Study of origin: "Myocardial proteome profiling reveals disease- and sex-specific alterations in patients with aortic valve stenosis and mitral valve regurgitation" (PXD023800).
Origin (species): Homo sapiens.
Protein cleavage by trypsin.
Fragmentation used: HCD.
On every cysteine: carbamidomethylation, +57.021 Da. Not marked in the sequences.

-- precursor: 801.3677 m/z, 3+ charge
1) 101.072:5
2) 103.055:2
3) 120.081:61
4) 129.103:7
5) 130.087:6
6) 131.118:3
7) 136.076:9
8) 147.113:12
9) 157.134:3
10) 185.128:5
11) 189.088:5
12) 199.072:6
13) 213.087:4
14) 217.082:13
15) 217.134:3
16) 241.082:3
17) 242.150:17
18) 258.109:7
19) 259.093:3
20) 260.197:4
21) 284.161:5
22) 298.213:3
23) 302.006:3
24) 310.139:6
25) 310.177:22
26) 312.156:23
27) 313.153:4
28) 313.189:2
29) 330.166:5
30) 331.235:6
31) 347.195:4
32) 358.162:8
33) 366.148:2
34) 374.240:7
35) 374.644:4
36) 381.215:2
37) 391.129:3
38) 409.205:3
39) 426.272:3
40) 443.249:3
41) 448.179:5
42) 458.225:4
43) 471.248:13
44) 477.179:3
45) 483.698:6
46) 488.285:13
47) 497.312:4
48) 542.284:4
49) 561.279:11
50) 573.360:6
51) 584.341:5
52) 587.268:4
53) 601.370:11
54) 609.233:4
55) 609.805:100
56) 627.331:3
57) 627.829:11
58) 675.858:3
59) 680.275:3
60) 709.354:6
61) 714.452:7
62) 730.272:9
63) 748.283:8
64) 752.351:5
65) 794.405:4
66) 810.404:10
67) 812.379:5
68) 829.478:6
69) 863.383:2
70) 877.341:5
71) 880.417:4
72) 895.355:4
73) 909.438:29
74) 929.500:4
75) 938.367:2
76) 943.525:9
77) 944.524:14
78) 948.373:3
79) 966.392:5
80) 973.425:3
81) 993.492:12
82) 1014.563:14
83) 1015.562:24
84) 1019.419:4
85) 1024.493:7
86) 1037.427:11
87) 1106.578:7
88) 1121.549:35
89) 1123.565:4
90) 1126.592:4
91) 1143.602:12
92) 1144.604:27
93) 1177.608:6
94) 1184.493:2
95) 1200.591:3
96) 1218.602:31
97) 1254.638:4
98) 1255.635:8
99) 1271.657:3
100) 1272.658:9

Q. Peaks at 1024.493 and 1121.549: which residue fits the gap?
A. The match is proline (P): gap 97.056, residue mass 97.053.

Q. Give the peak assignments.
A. 147.113 y1+, 310.177 y2+, 709.354 y6+, 810.404 y7+, 1024.493 y9+, 1121.549 y10+, 561.279 y10++, 1218.602 y11+, 609.805 y11++, 259.093 b2+, 358.162 b3+, 748.283 b6+, 895.355 b7+, 966.392 b8+, 1037.427 b9+, 1184.493 b10+, 129.103 y1-H2O+, 130.087 y1-NH3+, 1200.591 y11-H2O+, 241.082 b2-H2O+, 730.272 b6-H2O+, 877.341 b7-H2O+, 948.373 b8-H2O+, 973.425 b9-CH4SO+, 1019.419 b9-H2O+, 330.166 a3+, 213.087 int. PD, 310.139 int. PPD, 312.156 int. PDV, 366.148 int. M[Oxidation]FA, 391.129 int. DQM[Oxidation], 101.072 immonium Q, 120.081 immonium F, 136.076 immonium Y

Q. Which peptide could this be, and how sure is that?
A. EEVDQM[Oxidation]FAAFPPDVTGNLDYK
Probability: 0.99
Probably mixed in: DTLQEANDILNNLK, charge 2, m/z 800.91; its peaks: 217.082 b2+, 260.197 y2+, 374.240 y3+, 458.225 b4+, 488.285 y4+, 587.268 b5+, 601.370 y5+, 714.452 y6+, 829.478 y7+, 943.525 y8+, 1014.563 y9+, 1143.602 y10+, 1271.657 y11+